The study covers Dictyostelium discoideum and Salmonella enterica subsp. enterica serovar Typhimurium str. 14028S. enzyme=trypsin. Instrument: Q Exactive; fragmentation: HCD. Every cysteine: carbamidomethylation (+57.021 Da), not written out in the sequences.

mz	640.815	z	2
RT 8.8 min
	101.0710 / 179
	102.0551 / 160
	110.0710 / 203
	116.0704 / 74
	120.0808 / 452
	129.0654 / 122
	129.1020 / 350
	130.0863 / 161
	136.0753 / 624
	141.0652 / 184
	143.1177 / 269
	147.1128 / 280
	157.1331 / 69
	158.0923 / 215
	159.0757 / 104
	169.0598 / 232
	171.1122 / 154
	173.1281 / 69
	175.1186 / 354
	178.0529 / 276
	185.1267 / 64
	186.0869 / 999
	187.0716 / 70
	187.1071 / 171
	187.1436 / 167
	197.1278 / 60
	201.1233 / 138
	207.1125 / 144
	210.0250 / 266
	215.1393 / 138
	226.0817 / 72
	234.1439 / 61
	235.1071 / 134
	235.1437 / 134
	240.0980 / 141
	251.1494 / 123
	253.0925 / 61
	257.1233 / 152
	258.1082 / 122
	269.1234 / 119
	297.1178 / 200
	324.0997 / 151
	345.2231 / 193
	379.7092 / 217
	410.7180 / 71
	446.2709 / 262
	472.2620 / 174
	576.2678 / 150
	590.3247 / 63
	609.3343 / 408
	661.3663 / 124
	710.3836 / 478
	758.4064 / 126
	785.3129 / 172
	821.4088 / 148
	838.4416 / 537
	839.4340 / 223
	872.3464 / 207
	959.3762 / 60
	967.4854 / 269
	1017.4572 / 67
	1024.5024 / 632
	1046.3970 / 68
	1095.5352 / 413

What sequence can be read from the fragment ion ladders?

The 2+ precursor ion, m/z 640.815, has neutral mass 1279.615 Da.

Start at 19.018 (water plus a proton) and follow the y series from the C-terminus:
y1 175.1186: +156.1008 = R
y3 345.2231: +170.1045 = a gap (could be A + V, or G + L/I, in either order)
y4 446.2709: +101.0478 = T
y5 609.3343: +163.0634 = Y
y6 710.3836: +101.0493 = T
y7 838.4416: +128.0580 = Q
y8 967.4854: +129.0438 = E
y9 1024.5024: +57.0170 = G
y10 1095.5352: +71.0328 = A
Gap from the last y ion to MH+: 185.09 = a gap (could be A + N, or G + Q, in either order)

b ladder, starting at 1.007 for a proton, read from the N-terminus:
b2 186.0869: +185.0796 = a gap (could be A + N, or G + Q, in either order)
b3 257.1233: +71.0364 = A

From these steps alone: <185.0796>AGEQTYT<170.1045>R.

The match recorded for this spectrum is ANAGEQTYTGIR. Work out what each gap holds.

- AN: calculated 185.080, observed 185.0796
- GI: calculated 170.106, observed 170.1045
Calculated mass 1279.616 Da; observed 1279.615 Da.

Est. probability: 99%
Peak assignments: Q immonium = 101.0710; E immonium = 102.0551; AG internal = 129.0654; Y immonium = 136.0753; TG-18 internal = 141.0652; GI-28 internal = 143.1177; a2 = 158.0923; TG internal = 159.0757; b2-17 = 169.0598; GI internal = 171.1122; y1 = 175.1186; b2 = 186.0869; GE internal = 187.0716; b3-17 = 240.0980; b3 = 257.1233; EQ internal = 258.1082; b4-17 = 297.1178; y3 = 345.2231; y7-18^2+ = 410.7180; y4 = 446.2709; y5 = 609.3343; y6 = 710.3836; y7-17 = 821.4088; y7 = 838.4416; y8 = 967.4854; y9 = 1024.5024; y10 = 1095.5352